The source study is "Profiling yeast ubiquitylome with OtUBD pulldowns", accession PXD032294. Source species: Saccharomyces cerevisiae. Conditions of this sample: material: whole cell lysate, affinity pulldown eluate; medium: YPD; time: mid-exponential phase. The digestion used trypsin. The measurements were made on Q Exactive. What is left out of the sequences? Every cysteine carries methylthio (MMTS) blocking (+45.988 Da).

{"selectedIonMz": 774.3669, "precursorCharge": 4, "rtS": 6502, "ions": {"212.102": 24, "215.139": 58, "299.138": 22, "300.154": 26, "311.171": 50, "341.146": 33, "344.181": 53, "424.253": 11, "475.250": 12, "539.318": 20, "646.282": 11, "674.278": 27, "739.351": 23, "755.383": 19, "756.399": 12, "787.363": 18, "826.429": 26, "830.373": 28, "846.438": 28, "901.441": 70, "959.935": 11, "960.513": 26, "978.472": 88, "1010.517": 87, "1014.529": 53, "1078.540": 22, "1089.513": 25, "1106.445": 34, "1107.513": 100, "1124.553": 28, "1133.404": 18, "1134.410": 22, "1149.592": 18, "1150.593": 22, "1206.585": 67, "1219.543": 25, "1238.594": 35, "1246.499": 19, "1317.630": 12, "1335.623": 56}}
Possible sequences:
* VKPGADEGFIYYDNTWNNPSATDTYKK (confidence 90%)
Elemental formula: C140H200N34O46 | Calculated mass: 3093.4356 Da | Intensity explained: 35% | Bond coverage: 8 of 26 | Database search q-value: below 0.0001 | Protein: Peroxisomal membrane protein PEX31 (PEX31, P53203) | Species: Saccharomyces cerevisiae | Measured neutral mass: 3093.438 Da
Peak identities:
341.146,internal-PGAD
539.318,y4
755.383,y6
826.429,y7
901.441,b9
1010.517,y9
1014.529,b10
1107.513,y10-17
1124.553,y10
1238.594,y11